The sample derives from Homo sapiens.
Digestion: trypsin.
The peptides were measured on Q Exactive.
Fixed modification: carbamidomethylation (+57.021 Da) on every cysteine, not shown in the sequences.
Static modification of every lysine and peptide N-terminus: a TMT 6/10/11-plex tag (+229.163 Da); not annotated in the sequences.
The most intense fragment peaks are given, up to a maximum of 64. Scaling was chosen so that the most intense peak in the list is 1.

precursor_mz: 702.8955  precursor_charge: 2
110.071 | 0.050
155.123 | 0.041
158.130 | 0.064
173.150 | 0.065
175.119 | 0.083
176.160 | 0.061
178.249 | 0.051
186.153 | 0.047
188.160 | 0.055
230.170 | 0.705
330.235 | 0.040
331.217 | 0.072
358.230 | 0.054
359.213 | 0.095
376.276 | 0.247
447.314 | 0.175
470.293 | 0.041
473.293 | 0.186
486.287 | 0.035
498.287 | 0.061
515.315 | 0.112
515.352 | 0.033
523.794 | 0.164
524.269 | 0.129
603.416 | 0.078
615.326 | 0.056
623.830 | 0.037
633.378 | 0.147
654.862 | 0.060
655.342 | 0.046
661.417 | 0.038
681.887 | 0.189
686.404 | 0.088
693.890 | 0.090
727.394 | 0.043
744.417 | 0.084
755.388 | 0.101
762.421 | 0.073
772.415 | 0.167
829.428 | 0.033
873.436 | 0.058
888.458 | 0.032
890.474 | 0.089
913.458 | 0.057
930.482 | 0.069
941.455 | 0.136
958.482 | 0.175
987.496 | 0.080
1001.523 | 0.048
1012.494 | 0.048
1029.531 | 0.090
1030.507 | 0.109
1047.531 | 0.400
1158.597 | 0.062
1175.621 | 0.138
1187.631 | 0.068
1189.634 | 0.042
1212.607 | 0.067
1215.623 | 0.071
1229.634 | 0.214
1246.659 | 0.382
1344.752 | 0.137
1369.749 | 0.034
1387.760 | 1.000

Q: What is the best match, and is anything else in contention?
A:
1. ERQEGEAK - 0.99

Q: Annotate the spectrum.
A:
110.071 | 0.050 ?
155.123 | 0.041 ?
158.130 | 0.064 ?
173.150 | 0.065 ?
175.119 | 0.083 ?
176.160 | 0.061 ?
178.249 | 0.051 ?
186.153 | 0.047 ?
188.160 | 0.055 ?
230.170 | 0.705 cleaved tag
330.235 | 0.040 ?
331.217 | 0.072 a1
358.230 | 0.054 ?
359.213 | 0.095 b1
376.276 | 0.247 y1
447.314 | 0.175 y2
470.293 | 0.041 ?
473.293 | 0.186 ?
486.287 | 0.035 ?
498.287 | 0.061 b2-NH3
515.315 | 0.112 b2
515.352 | 0.033 ?
523.794 | 0.164 y7²⁺
524.269 | 0.129 ?
603.416 | 0.078 ?
615.326 | 0.056 ?
623.830 | 0.037 ?
633.378 | 0.147 y4
654.862 | 0.060 ?
655.342 | 0.046 ?
661.417 | 0.038 ?
681.887 | 0.189 ?
686.404 | 0.088 ?
693.890 | 0.090 precursor-H2O²⁺
727.394 | 0.043 ?
744.417 | 0.084 y5-H2O
755.388 | 0.101 b4-NH3
762.421 | 0.073 y5
772.415 | 0.167 b4
829.428 | 0.033 ?
873.436 | 0.058 ?
888.458 | 0.032 ?
890.474 | 0.089 y6
913.458 | 0.057 ?
930.482 | 0.069 a6
941.455 | 0.136 b6-NH3
958.482 | 0.175 b6
987.496 | 0.080 ?
1001.523 | 0.048 ?
1012.494 | 0.048 b7-NH3
1029.531 | 0.090 ?
1030.507 | 0.109 ?
1047.531 | 0.400 ?
1158.597 | 0.062 ?
1175.621 | 0.138 ?
1187.631 | 0.068 ?
1189.634 | 0.042 ?
1212.607 | 0.067 ?
1215.623 | 0.071 ?
1229.634 | 0.214 ?
1246.659 | 0.382 ?
1344.752 | 0.137 ?
1369.749 | 0.034 ?
1387.760 | 1.000 ?

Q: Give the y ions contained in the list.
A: y1, y2, y4, y5, y6 and y7.

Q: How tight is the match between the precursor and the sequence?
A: Expected m/z 702.8960; deviation -0.7 ppm.

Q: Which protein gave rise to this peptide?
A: DNA repair protein RAD50 (RAD50, Q92878), residues 402 to 409.